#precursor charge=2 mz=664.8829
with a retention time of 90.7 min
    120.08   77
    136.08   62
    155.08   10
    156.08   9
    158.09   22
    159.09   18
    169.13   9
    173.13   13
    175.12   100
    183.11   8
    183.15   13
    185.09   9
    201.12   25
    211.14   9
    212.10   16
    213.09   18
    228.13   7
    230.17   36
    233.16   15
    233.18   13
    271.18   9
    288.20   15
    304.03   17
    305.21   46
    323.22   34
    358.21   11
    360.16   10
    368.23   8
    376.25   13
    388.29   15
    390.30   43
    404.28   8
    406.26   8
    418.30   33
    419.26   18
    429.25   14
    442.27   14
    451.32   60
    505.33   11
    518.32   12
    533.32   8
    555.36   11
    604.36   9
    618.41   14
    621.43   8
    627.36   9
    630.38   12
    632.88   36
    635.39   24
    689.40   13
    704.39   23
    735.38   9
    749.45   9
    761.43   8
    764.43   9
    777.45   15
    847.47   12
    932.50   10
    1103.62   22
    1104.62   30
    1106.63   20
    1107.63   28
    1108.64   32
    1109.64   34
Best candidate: [TMTpro]-IM[Oxidation]EFLSLR
Confidence in the match: near certain, 99%
Mods: a TMTpro tag on the N-terminus and oxidation on M2
Mass error: +1.4 ppm
Share of listed intensity explained: 36%
Cleavages seen: 5 of 7
Organism: Rattus norvegicus
Order taken from the database: F4-S6
Marked peaks: 120.08 immonium F, 158.09 y1-17, 175.12 y1, 271.18 y2-17, 288.20 y2, 305.21 intact tag, 358.21 y3-17, 390.30 a1, 418.30 b1, 630.38 b3-64, 632.88 prec-64(2+), 635.39 y5, 764.43 y6, 777.45 b4-64, 847.47 y7-64

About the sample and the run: Species: Rattus norvegicus. Conditions of this sample: strain: Wistar (RjHan:WI), male; material: liver; fraction: 2. Proteolytic enzyme: trypsin. The spectra come from Q Exactive HF, and fragmentation was by HCD.